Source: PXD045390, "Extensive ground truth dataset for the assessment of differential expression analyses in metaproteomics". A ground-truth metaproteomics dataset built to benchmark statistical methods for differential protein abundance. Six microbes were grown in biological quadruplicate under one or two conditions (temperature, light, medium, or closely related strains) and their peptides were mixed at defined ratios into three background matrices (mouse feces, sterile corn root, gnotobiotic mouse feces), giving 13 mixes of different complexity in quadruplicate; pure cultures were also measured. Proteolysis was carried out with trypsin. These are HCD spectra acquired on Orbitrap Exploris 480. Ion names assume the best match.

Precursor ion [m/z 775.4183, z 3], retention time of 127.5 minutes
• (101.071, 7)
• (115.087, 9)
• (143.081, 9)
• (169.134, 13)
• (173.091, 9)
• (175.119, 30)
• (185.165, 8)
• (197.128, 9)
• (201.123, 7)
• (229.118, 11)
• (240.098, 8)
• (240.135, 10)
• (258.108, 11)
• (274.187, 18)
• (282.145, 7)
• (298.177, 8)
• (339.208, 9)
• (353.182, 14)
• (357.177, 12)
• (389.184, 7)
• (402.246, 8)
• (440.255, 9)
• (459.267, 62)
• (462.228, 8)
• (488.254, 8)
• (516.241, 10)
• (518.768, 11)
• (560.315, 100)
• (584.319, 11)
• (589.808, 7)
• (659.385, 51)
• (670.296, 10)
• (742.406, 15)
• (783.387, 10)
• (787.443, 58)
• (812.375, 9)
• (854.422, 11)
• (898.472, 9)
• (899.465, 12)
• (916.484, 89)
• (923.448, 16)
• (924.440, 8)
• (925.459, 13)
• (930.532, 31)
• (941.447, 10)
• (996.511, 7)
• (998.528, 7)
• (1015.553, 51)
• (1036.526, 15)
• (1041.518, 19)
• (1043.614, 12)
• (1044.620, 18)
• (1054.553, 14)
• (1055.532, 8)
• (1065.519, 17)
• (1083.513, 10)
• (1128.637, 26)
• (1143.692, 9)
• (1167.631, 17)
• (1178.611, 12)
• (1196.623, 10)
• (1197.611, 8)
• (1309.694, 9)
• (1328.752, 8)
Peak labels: 175.119 y1; 274.187 y2; 402.246 y3; 459.267 y4; 560.315 y5; 659.385 y6; 787.443 y7; 916.484 y8; 1015.553 y9; 1128.637 y10; 1328.752 y12; 143.081 b2; 240.135 b3; 440.255 b5; 812.375 b9; 925.459 b10; 1196.623 b13; 1309.694 b14; 898.472 y8-H2O; 899.465 y8-NH3; 998.528 y9-NH3; 1065.519 b12-H2O; 1178.611 b13-H2O; 115.087 a2; 169.134 int. PV-CO; 197.128 int. PV; 201.123 int. VT; 229.118 int. VE; 240.098 int. EQ-H2O; 258.108 int. EQ; 298.177 int. PVT; 357.177 int. VEQ; 101.071 imm Q
Best hit: AAPVTGADEIASLLVEQVTGQVR
Match confidence: 0.99
PTMs: none
Elemental formula: C100H170N28O35
Calculated mass: 2323.2383 Da
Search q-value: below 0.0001